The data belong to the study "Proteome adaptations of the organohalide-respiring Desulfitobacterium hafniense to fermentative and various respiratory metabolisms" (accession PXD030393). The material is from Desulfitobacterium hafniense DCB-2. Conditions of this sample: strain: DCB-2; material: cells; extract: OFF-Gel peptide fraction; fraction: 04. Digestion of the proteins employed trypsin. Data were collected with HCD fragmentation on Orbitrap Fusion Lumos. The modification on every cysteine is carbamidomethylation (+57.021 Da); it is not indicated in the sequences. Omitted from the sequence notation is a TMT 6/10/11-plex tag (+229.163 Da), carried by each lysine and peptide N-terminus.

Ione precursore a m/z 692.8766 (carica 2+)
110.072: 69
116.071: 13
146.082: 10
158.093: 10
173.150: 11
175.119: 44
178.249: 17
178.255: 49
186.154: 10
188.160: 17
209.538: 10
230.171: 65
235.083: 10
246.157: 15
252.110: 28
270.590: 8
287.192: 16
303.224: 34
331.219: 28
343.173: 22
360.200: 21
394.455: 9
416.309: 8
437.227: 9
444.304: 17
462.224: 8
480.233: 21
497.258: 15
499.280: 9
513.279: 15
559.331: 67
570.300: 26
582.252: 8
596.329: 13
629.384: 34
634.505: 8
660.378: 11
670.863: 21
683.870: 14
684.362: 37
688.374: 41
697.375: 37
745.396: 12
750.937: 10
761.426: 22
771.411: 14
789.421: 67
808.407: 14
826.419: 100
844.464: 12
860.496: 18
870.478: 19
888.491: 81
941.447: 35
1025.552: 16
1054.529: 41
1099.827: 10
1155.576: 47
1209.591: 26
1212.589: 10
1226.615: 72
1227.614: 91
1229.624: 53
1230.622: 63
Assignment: TIDETVHNAR
Confidence: secure, 99%
Modified residues: only the fixed ones
Calculated monoisotopic mass: 1383.7309 Da
Precursor mass error: +5.6 ppm
Explained intensity: 62%
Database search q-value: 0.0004
Protein: Cupin 2 conserved barrel domain protein (Dhaf_0788, B8FWW6)
Protein positions: 5-14
Observed mass: 1383.739 Da
Residues whose order the peaks leave open: none
Fragment assignments: y1+ at 175.119, y2+ at 246.157, y3+ at 360.200, y4+ at 497.258, y5+ at 596.329, y6+ at 697.375, y7+ at 826.419, y8+ at 941.447, y9+ at 1054.529, b1+ at 331.219, b2+ at 444.304, b3+ at 559.331, b4+ at 688.374, b5+ at 789.421, b6+ at 888.491, b7+ at 1025.552, b7++ at 513.279, b8++ at 570.300, y1-NH3+ at 158.093, y3-NH3+ at 343.173, y4-NH3+ at 480.233, y7-H2O+ at 808.407, y8-H2O++ at 462.224, b5-H2O+ at 771.411, b6-H2O+ at 870.478, a1+ at 303.224, a2+ at 416.309, a4+ at 660.378, a5+ at 761.426, a6+ at 860.496, parent-H2O++ at 683.870, parent-NH3++ at 684.362, HN internal at 252.110, H immonium at 110.072, intact tag at 230.171